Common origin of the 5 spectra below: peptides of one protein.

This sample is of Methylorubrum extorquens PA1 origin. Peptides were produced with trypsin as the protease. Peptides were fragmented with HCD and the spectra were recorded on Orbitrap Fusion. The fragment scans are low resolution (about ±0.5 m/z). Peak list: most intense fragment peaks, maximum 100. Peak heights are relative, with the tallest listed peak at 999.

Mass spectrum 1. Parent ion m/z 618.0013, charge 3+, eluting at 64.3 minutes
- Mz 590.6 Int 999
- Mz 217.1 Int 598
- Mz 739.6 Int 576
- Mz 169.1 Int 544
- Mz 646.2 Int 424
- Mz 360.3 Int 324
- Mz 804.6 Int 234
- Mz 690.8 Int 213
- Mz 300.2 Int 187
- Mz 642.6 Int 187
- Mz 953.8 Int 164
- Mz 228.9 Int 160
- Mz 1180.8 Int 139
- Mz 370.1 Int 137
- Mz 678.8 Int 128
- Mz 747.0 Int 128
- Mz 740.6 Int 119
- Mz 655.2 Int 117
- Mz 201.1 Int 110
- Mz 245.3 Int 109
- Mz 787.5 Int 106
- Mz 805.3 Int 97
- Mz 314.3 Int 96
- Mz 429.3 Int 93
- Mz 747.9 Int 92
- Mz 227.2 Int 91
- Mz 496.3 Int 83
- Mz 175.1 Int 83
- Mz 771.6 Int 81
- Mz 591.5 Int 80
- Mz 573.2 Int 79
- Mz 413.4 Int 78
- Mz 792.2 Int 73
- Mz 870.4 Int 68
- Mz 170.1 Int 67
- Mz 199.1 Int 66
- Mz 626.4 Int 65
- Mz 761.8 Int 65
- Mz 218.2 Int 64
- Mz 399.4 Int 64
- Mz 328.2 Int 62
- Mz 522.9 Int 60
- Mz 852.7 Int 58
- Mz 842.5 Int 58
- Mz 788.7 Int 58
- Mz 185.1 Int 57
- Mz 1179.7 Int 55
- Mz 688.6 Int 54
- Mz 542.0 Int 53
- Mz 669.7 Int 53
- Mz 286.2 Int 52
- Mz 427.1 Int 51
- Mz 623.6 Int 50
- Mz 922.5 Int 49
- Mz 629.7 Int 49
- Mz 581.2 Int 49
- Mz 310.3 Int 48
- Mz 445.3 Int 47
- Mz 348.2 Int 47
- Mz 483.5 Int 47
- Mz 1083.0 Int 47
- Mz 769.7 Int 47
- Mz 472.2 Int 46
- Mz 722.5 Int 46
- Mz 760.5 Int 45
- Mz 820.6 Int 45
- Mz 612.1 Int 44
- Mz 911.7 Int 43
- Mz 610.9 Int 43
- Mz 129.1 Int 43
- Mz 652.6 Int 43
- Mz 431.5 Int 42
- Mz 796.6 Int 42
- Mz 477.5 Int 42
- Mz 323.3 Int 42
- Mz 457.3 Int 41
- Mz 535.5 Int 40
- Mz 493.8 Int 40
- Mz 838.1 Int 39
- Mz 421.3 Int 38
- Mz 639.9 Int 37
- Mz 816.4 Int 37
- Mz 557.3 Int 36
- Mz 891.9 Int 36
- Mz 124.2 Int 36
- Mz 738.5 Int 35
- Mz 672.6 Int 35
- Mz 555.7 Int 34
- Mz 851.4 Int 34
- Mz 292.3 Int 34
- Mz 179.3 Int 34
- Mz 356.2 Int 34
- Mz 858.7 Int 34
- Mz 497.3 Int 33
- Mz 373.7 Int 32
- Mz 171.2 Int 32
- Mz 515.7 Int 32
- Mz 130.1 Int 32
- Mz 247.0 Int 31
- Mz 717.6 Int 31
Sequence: LMDLAEPETLPPKIER (99%)
Fragment matches:
  590.6 y10++
  739.6 y6
  360.3 b3
  804.6 y14++
  690.8 y12++
  642.6 y5
  953.8 y8
  747.0 y13++
  740.6 y6 isotope
  655.2 y11++
  245.3 b2
  399.4 y3-H2O
  852.7 y7
  542.0 y9++
  722.5 y6-NH3
  477.5 y8++

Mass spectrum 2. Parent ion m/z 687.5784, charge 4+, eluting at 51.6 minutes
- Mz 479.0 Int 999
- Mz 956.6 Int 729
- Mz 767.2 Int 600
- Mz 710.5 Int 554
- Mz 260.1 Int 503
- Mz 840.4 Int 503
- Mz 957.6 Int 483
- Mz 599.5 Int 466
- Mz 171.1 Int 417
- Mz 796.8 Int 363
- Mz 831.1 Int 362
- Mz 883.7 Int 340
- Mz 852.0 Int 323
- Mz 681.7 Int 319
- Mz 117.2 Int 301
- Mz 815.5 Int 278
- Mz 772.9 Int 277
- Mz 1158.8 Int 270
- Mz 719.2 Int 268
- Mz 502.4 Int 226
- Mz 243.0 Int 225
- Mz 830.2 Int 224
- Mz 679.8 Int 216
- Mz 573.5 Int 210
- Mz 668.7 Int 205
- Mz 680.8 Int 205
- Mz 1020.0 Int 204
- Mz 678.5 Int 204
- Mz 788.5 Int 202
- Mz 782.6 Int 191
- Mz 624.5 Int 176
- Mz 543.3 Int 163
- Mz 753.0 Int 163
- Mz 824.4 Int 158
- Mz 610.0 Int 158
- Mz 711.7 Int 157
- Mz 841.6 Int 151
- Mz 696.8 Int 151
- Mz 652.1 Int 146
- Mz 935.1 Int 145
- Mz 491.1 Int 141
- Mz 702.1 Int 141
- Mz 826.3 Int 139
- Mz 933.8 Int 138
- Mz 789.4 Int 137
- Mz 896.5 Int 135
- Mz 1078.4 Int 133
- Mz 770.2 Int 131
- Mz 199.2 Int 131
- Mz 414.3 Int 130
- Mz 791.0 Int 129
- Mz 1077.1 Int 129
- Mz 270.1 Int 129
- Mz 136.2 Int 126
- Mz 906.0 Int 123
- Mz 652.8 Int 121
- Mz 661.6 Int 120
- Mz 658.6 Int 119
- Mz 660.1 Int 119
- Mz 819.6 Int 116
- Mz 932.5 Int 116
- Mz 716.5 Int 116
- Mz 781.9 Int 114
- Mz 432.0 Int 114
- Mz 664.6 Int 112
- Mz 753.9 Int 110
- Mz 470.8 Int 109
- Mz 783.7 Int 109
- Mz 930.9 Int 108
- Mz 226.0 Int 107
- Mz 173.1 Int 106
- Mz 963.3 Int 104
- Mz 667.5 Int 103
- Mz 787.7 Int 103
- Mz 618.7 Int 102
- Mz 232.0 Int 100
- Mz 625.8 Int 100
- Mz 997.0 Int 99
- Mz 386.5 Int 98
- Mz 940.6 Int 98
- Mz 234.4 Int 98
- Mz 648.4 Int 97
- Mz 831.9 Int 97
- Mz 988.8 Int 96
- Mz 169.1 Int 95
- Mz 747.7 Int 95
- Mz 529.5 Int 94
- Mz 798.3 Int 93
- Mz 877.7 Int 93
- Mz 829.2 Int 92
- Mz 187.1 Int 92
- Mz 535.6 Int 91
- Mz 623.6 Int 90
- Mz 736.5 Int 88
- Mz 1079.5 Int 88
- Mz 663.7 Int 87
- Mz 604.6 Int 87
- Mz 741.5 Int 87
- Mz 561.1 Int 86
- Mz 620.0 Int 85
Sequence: VC(cam)TAYDIDGQRFDHLPASQAAQQR (99%)
Fragment matches:
  479.0 y9++
  956.6 y9
  710.5 b6
  260.1 b2
  957.6 y9 isotope
  796.8 y21+++
  831.1 b14-H2O++
  883.7 y23+++
  1158.8 y20++
  502.4 y4
  573.5 y5
  788.5 y7
  896.5 b15++ or y16-H2O++
  414.3 b4-H2O or y3-NH3
  1077.1 y19++
  136.2 imm. Y
  661.6 y12++
  963.3 y17++
  535.6 y10++

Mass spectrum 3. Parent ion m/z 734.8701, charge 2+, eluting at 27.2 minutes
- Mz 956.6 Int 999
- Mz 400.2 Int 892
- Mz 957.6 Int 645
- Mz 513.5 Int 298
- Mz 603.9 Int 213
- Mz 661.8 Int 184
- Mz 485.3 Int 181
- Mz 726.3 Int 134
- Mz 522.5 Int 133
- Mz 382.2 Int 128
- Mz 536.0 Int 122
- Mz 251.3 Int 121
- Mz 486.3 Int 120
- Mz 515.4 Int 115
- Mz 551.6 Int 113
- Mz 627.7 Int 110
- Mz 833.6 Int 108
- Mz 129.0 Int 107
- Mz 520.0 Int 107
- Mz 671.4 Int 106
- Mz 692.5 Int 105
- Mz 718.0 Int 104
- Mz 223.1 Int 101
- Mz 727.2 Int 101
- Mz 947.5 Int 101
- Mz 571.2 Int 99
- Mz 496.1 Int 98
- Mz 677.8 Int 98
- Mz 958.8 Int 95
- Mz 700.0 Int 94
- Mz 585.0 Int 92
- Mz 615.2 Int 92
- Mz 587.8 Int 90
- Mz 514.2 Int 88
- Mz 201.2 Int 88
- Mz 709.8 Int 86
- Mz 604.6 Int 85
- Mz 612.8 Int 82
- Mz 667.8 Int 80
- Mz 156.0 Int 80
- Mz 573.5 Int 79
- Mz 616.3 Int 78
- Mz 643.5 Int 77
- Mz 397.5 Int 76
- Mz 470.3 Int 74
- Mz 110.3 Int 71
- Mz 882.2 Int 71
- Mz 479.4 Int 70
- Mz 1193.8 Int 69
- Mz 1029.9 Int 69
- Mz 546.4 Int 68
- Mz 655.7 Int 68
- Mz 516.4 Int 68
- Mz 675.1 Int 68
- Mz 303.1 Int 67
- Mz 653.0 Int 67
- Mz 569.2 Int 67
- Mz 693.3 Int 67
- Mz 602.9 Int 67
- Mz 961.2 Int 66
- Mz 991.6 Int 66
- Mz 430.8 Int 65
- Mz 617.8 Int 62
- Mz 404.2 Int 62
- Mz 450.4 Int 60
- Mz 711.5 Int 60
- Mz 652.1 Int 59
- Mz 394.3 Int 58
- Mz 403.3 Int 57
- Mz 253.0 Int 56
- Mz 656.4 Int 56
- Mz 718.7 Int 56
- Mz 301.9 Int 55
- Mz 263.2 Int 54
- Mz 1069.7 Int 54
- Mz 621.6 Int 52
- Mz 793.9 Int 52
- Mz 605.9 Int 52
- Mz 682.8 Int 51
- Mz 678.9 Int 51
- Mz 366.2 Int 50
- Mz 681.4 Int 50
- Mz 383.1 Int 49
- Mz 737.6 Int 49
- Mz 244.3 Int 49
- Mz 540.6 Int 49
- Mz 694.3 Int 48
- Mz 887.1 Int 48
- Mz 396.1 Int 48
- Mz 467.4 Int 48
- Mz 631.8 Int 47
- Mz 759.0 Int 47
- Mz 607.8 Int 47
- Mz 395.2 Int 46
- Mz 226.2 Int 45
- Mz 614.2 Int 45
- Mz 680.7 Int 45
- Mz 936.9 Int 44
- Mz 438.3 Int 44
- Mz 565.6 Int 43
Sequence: FDHLPASQAAQQR (99%)
Fragment matches:
  956.6 y9
  400.2 b3
  957.6 y9 isotope
  513.5 b4
  603.9 y11++
  661.8 y12++
  485.3 a4 or y4-NH3
  726.3 prec-H2O++
  382.2 b3-H2O
  520.0 b10++
  573.5 y5
  110.3 imm. H
  263.2 b2
  1069.7 y10
  681.4 b6

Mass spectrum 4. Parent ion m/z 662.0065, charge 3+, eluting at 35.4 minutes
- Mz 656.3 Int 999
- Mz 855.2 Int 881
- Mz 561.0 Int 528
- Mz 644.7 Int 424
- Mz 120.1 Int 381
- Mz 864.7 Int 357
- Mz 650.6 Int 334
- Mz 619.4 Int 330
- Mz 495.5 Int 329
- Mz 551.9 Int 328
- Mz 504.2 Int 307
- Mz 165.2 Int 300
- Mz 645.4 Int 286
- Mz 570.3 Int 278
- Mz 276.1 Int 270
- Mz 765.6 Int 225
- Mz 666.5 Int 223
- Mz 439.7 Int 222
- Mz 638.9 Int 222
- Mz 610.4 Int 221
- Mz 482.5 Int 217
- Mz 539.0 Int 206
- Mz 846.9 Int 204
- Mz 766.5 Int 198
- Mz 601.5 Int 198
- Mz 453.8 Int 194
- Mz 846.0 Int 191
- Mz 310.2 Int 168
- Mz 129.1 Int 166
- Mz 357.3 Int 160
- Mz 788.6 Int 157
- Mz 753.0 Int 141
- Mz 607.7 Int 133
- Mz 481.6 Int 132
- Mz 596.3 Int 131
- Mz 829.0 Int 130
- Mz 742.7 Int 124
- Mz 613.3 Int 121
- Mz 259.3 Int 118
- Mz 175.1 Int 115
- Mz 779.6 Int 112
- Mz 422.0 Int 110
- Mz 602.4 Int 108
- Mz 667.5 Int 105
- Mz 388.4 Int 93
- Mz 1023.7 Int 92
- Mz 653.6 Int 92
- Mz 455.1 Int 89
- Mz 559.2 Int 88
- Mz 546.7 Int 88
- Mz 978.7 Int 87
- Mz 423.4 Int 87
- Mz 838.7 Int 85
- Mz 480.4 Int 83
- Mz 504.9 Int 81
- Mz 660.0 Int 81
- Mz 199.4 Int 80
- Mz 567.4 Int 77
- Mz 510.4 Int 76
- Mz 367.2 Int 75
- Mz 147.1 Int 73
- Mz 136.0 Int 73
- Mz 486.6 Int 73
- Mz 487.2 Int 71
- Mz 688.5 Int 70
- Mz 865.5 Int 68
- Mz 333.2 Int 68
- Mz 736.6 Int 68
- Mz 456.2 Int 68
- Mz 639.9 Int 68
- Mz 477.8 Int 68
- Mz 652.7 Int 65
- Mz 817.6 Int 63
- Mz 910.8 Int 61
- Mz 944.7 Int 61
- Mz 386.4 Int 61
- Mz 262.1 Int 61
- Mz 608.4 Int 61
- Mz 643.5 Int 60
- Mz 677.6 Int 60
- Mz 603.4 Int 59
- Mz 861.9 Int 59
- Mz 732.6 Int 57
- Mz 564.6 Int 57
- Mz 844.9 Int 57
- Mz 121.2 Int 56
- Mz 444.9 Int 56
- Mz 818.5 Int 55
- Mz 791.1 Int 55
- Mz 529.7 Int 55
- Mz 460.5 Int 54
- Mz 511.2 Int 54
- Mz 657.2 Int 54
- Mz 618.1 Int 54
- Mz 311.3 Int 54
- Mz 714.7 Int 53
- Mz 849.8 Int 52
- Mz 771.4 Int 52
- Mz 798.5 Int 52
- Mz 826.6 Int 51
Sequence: FQGGHNAGHTLVVGEAVYK (99%)
Fragment matches:
  656.3 prec-H2O+++
  855.2 y17++
  561.0 b11++
  120.1 imm. F
  864.7 y8
  495.5 b10-H2O++
  504.2 b10++
  276.1 b2
  765.6 y7
  666.5 y6
  610.4 b12++
  601.5 b12-H2O++
  310.2 y2
  788.6 b16++
  753.0 b15++
  259.3 b2-NH3
  779.6 b16-H2O++
  667.5 y6 isotope
  559.2 b17+++
  480.4 y4
  660.0 b13++
  510.4 b5-NH3
  147.1 y1
  688.5 b14++
  333.2 b3
  826.6 y16++

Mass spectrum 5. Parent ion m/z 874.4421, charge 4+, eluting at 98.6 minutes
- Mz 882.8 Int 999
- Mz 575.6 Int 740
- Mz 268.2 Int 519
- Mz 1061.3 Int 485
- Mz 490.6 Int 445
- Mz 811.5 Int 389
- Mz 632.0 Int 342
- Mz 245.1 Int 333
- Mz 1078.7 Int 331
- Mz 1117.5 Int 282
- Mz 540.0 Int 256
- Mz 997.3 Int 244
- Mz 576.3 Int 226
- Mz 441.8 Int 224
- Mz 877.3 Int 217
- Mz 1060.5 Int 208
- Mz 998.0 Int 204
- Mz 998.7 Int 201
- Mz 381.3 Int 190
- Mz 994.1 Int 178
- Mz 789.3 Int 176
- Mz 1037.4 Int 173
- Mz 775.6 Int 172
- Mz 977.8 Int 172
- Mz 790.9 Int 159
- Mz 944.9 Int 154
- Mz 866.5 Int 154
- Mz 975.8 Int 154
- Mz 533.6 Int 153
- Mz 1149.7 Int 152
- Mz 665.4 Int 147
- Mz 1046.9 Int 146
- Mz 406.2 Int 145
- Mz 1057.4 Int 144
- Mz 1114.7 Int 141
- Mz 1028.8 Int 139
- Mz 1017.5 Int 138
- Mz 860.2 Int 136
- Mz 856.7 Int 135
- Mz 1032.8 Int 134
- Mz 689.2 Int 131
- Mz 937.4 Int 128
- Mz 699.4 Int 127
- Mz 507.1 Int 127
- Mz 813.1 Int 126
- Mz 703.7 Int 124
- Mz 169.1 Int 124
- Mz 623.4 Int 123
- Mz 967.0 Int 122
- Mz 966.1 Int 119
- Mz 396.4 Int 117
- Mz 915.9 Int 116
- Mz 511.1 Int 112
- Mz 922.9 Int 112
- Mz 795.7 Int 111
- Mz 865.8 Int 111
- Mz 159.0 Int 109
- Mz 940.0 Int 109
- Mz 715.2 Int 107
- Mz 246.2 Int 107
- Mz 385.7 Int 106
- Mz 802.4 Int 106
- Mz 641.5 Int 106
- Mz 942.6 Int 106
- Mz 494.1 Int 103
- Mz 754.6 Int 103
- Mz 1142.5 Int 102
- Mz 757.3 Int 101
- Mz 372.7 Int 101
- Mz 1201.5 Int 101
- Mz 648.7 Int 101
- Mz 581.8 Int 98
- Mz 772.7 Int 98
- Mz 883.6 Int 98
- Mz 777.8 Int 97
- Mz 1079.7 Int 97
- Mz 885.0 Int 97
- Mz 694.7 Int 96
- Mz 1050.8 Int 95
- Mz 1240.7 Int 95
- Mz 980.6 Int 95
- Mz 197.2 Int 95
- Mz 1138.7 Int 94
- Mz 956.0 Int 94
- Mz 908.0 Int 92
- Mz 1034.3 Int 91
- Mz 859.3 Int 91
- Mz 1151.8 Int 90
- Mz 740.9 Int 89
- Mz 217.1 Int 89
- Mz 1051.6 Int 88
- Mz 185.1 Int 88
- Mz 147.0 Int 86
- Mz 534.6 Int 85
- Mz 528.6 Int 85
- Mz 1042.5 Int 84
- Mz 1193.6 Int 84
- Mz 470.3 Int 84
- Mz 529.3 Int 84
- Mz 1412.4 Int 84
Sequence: RIEELIGAPVALLSTSPERDDTILM(ox)HNPFED (98%)
Fragment matches:
  882.8 b8
  575.6 b11++
  490.6 b9++
  811.5 b7
  632.0 b12++
  245.1 y2-H2O
  1078.7 b10
  540.0 b10++
  441.8 b8++
  1060.5 y18++ or b10-H2O
  381.3 b3-H2O
  1149.7 b11
  507.1 y4
  623.4 b5-H2O
  922.9 y15++
  641.5 b5
  754.6 b6
  883.6 b8 isotope
  1079.7 b10 isotope

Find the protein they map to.
Adenylosuccinate synthetase (purA, B7L289).

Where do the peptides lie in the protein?
FQGGHNAGHTLVVGEAVYK (33-51), LMDLAEPETLPPKIER (149-164), VCTAYDIDGQRFDHLPASQAAQQR (343-366), FDHLPASQAAQQR (354-366), RIEELIGAPVALLSTSPERDDTILMHNPFED (400-430).

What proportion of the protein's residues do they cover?
21% of the protein: 90 of 430 residues.